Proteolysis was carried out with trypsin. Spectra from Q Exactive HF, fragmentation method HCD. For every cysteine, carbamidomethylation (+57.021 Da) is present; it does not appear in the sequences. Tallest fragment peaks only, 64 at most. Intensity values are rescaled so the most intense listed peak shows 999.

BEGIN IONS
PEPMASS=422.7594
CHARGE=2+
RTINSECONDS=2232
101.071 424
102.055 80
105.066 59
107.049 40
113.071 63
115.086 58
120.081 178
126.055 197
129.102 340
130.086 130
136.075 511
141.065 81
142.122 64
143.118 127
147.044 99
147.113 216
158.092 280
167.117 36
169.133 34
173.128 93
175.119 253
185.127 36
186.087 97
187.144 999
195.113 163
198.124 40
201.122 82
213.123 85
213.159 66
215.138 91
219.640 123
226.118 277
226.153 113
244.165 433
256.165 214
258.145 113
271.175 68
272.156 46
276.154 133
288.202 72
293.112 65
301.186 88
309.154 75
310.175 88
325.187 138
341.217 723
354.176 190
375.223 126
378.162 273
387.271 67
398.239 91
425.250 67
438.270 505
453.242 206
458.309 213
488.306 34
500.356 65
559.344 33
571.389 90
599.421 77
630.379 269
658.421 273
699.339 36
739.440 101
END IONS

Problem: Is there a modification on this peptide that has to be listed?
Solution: None to report.

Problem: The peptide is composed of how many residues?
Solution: Peptide length = 8 residues.

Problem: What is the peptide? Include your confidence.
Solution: TIAALVEK
Estimated confidence: very high
Not ruled out: none in contention

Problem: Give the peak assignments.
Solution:
immonium E 102.055
y1-18 129.102
y1-17 130.086
y1 147.113
a2 187.144
b2 215.138
internal IAA 256.165
y2-18 258.145
y2 276.154
y3 375.223
y4 488.306
y5 559.344
y6 630.379

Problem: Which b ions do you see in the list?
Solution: b2.

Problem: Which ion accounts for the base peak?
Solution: The ion a2 accounts for m/z 187.144: the first 2 residues (TI), charge 1+, minus CO.

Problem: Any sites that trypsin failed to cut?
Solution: There are none.

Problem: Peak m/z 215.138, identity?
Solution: It is b2 at m/z 215.138: the first 2 residues (TI), charge 1+.